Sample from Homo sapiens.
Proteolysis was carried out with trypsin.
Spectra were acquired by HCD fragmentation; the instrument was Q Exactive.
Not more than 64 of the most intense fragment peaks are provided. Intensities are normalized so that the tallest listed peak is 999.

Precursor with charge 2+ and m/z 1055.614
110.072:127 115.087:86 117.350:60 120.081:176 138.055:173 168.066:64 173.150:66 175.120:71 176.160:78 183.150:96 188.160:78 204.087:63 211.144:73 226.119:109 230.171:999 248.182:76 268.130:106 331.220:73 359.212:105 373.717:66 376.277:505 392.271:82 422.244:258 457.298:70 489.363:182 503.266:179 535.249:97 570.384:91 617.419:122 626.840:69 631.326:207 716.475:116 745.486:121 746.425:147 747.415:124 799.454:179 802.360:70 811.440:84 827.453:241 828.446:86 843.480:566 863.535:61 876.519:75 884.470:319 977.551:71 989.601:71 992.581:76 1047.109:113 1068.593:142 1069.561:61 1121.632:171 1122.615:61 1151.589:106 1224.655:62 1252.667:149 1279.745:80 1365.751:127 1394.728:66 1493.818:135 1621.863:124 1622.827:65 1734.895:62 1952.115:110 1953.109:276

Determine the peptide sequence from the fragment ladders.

The precursor ion at m/z 1055.614 carries charge 2+, so its neutral mass is 2109.213 Da.

y series, read from the C-terminus, beginning at water plus a proton (19.018):
y1 376.277: +357.259 = K(+229.16)
y2 489.363: +113.086 = L/I
y3 617.419: +128.056 = Q
y4 745.486: +128.067 = Q
y6 989.601: +244.115 = possibly F + P, or L/I + M (order not shown)
Step from the final y ion to the whole peptide (MH+): 1120.62 = a gap, not read here

Take a proton (1.007) as the start and read the b series from the N-terminus:
b1 359.212: +358.205 = E with the terminal +229.16
b2 716.475: +357.263 = K(+229.16)
b3 863.535: +147.060 = F
b4 992.581: +129.046 = E
b5 1121.632: +129.051 = E
b6 1252.667: +131.035 = M
b7 1365.751: +113.084 = L/I
b8 1493.818: +128.067 = Q
b9 1621.863: +128.045 = Q
MH+ - H2O - last b ion: 470.35 = possibly K(+229.16) + L/I (order not shown)

The matching peptide is [+229.1629]-EK[+229.1629]FEEMIQQIK[+229.1629]; 2109.211 Da is its calculated mass. Telling L from I takes more than these masses.

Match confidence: 0.99
Fragment matches: imm. F (120.08), tag ion (230.17), a1 (331.22), b1 (359.21), y1 (376.28), y2 (489.36), y3 (617.42), b6++ (626.84), b2 (716.48), y4 (745.49), b8++ (747.42), b9++ (811.44), b3 (863.54), y10++ (876.52), y6 (989.60), b4 (992.58), prec-NH3++ (1047.11), b5 (1121.63), b6 (1252.67), b7 (1365.75), y9 (1394.73), b8 (1493.82), b9 (1621.86)